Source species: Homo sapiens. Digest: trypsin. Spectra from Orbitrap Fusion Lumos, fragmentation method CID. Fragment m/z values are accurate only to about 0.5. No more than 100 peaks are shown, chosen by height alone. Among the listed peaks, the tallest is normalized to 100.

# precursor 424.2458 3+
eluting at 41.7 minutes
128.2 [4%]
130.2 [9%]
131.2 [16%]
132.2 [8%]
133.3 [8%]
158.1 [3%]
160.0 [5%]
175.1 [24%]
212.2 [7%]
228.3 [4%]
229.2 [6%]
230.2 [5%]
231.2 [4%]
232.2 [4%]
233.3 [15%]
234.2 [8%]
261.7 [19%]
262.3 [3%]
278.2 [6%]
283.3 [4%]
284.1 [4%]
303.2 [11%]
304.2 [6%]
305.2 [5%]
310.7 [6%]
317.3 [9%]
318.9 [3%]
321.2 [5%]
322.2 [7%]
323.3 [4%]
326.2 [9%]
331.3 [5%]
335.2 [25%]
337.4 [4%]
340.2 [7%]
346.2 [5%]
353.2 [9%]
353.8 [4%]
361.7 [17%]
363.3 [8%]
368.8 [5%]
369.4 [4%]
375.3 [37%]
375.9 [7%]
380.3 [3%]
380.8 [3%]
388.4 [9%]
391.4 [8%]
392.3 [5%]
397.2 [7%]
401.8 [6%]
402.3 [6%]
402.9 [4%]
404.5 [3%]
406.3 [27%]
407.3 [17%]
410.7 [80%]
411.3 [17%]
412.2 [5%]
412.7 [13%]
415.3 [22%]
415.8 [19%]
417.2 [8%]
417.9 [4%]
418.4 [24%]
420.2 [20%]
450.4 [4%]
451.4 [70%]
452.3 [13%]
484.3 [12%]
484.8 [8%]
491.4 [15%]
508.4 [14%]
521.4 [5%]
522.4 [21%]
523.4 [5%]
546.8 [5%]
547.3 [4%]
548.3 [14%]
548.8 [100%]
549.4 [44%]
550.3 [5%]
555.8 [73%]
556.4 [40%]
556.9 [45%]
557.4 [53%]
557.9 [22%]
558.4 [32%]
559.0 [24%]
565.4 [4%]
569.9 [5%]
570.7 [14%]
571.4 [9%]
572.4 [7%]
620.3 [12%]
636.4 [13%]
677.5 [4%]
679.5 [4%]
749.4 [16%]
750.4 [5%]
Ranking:
* RAYMNLAK[+304.2071] 80%
* something unlisted 20%
What each peak is: 228.3 = b2 | 261.7 = b4(2+) or y2(2+) | 363.3 = a3 | 375.3 = y4(2+) or b6(2+) | 391.4 = b3 | 410.7 = b7(2+) | 418.4 = precursor-H2O(3+) | 451.4 = y1 | 452.3 = y1 iso1 | 522.4 = y2 | 523.4 = y2 iso1 | 636.4 = b5 | 749.4 = b6 | 750.4 = b6 iso1